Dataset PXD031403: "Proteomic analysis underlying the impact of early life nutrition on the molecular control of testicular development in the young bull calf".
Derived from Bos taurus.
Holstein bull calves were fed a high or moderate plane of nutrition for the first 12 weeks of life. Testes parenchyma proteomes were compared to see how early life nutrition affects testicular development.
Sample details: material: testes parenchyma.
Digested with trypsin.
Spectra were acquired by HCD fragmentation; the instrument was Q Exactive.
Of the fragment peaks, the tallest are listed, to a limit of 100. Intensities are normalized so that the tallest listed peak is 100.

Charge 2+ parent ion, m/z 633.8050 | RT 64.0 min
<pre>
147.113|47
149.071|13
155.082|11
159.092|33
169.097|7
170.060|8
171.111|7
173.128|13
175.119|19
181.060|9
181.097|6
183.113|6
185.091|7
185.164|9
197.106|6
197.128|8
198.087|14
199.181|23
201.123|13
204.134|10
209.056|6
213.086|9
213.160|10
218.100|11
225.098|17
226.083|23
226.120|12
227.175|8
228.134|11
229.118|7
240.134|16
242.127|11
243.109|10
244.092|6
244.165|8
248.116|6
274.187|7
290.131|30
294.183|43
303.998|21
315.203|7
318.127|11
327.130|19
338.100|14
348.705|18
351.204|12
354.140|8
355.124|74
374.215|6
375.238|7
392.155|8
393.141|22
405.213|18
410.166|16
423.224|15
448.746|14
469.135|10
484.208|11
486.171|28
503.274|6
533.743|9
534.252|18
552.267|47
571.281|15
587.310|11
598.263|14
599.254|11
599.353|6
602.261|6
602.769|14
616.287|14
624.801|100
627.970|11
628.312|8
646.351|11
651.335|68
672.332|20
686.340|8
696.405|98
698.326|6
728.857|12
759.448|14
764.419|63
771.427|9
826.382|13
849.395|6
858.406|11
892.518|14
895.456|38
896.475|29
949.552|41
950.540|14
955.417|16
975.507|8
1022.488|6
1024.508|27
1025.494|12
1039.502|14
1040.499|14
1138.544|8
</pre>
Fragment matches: y_1 +K at 147.113, y_2 +F at 294.183, y_3 +E at 423.224, y_4 +E at 552.267, y_5 +V at 651.335, y_6 +L at 764.419, y_7 +M at 895.456, y_8 +E at 1024.508, y_9 +N at 1138.544, b_2 +QN at 243.109, y_3-H2O at 405.213, y_4-H2O at 534.252, b_2-H2O at 225.098, b_2-NH3 at 226.083, b_3-H2O at 354.140, b_3-NH3 at 355.124, b_4-NH3 at 486.171, b_5-H2O at 598.263, b_5-NH3 at 599.254, b_7-H2O at 826.382, b_8-H2O at 955.417, precursor-H2O 2+ at 624.801, int(LV-CO) at 185.164, int(VE-CO) at 201.123, int(LV) at 213.160, int(VE) at 229.118, int(NE) at 244.092
Sequence: QNEMLVEEFK
Confidence in the match: 0.65
Other candidates: QNEMIVEEFK 0.35
Leucine and isoleucine cannot be told apart here.
Precursor neutral mass: 1265.595 Da